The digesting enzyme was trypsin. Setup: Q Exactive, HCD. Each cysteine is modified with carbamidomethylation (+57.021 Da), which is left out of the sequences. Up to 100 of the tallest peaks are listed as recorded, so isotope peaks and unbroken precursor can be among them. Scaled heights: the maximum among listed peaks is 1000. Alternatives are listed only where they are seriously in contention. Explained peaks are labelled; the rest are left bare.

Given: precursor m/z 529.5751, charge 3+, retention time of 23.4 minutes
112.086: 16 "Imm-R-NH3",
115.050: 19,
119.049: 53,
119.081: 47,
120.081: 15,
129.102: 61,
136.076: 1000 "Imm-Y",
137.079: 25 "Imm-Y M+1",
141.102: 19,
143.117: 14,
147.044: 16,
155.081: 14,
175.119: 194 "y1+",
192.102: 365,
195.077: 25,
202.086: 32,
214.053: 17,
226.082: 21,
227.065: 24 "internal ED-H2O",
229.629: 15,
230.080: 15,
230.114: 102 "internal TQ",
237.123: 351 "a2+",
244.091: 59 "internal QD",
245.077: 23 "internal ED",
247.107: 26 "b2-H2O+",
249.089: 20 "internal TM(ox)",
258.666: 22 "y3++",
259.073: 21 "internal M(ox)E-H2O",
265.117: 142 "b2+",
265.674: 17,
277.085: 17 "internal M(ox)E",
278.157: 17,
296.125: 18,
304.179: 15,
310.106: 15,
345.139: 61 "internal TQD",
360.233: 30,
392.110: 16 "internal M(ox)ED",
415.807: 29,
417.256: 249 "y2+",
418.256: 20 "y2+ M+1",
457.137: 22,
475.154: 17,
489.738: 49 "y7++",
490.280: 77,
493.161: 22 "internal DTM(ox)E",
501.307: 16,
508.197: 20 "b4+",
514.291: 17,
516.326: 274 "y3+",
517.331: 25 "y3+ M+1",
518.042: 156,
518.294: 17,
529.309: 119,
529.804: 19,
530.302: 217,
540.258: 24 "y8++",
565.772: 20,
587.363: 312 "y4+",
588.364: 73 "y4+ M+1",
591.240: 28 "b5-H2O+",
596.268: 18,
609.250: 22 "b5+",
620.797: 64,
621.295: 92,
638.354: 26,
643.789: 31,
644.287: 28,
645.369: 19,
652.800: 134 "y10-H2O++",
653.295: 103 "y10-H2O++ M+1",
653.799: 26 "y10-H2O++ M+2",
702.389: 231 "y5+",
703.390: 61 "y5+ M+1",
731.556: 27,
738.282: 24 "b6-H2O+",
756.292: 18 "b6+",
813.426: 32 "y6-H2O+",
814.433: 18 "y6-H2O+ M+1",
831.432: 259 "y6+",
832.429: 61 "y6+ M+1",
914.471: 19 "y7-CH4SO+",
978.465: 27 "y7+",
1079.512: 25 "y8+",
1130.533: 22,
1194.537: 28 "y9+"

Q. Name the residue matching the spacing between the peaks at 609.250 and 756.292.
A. Delta = 147.042; match: methionine (M) with oxidation (residue mass 147.035).

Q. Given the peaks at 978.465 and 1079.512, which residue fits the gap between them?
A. The gap comes to 101.047. The residue that fits is threonine (T), residue mass 101.048.

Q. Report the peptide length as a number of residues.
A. Its length is 12 residues.

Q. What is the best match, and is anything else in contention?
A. YTQDTM(ox)EDAVK(gg)R
Certainty: 99%
Could also be: none close

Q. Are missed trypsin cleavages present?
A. None were missed.

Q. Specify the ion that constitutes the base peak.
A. m/z: 136.076 | Ion: Imm-Y | Description: the immonium ion of tyrosine

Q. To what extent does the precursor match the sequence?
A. The calculated m/z comes out at 529.5754, for an error of -0.5 ppm.